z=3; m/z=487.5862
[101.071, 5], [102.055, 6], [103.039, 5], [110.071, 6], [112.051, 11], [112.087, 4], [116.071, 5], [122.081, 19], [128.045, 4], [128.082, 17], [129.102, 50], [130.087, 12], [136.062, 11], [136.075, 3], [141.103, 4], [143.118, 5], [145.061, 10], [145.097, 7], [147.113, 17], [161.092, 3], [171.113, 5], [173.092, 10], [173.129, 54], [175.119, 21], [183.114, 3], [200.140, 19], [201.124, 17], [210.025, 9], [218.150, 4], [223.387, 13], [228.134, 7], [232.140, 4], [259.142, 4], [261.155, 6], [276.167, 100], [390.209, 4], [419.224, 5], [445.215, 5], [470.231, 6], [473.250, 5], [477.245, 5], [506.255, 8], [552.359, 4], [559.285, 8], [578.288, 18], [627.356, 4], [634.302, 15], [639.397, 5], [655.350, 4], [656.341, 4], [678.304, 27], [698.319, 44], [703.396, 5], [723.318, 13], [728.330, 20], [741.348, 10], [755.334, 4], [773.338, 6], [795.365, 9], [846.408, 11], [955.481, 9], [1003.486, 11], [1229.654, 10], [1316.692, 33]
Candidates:
1. [Carbamyl]-TSGRPIKGDSSAGGK (prob. 0.85)
Modifications: carbamylation on the N-terminus | Share of listed intensity explained: 25% | Source protein: Vacuolar transporter chaperone complex subunit 4 (VTC4, P47075) | Position in protein: 176-190 | Species: Saccharomyces cerevisiae
Annotation:
Imm-R-NH3	112.087
y1-H2O	129.102
y1-NH3	130.087
b1	145.061
y1	147.113
y3	261.155
y5	419.224
b4	445.215
y6	506.255
a6	627.356
b6	655.350
y8	678.304
y13	1229.654
y14	1316.692

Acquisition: Species listed for the study: Chlamydomonas reinhardtii and Saccharomyces cerevisiae. The sample: material: cell lysate; medium: full medium with 2% glucose; extract: GFP-Trap co-immunoprecipitation, on-bead tryptic digest. Digest: trypsin. Data were collected on Q Exactive HF. Fragment m/z values are singly charged equivalents where a charge could be assigned, and as recorded otherwise.